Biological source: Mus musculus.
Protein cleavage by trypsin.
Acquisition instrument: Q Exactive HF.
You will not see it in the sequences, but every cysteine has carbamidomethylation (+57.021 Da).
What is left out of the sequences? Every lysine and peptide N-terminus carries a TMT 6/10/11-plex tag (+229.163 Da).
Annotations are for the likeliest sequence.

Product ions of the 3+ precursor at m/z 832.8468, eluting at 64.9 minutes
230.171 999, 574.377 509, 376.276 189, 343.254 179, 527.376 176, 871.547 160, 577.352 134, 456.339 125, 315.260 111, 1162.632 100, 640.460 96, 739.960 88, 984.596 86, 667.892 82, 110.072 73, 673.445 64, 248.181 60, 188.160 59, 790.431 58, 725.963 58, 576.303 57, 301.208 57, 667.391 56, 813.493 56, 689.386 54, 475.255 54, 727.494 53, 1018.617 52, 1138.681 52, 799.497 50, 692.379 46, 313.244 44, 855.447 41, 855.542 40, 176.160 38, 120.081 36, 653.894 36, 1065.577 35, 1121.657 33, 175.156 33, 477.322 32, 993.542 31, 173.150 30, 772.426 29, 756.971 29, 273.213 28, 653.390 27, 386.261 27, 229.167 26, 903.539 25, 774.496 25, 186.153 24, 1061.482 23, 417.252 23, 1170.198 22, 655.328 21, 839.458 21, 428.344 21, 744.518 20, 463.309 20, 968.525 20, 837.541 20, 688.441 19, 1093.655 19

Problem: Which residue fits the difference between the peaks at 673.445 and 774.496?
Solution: Difference 101.051, in line with threonine (T) (residue mass 101.048).

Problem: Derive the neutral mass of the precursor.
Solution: 2495.519 Da, obtained as 3 × (m/z − 1.00728).

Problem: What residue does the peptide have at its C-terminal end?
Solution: K (lysine).

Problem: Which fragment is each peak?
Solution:
* 110.072 = imm(H)
* 120.081 = imm(F)
* 230.171 = tag ion
* 315.260 = a1+
* 343.254 = b1+
* 376.276 = y1+
* 428.344 = a2+
* 456.339 = b2+
* 477.322 = y2+
* 527.376 = b3+
* 574.377 = y3+
* 640.460 = b4+
* 673.445 = y4+
* 688.441 = y8++
* 727.494 = b5+
* 739.960 = b9++
* 756.971 = y9++
* 774.496 = y5+
* 813.493 = b10++
* 837.541 = b6-H2O+
* 871.547 = y6+
* 903.539 = b12-H2O++
* 984.596 = b7+
* 1018.617 = y7+
* 1093.655 = a8+
* 1121.657 = b8+

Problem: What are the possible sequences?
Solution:
1) LLALSQEHKFPTVPTK	firm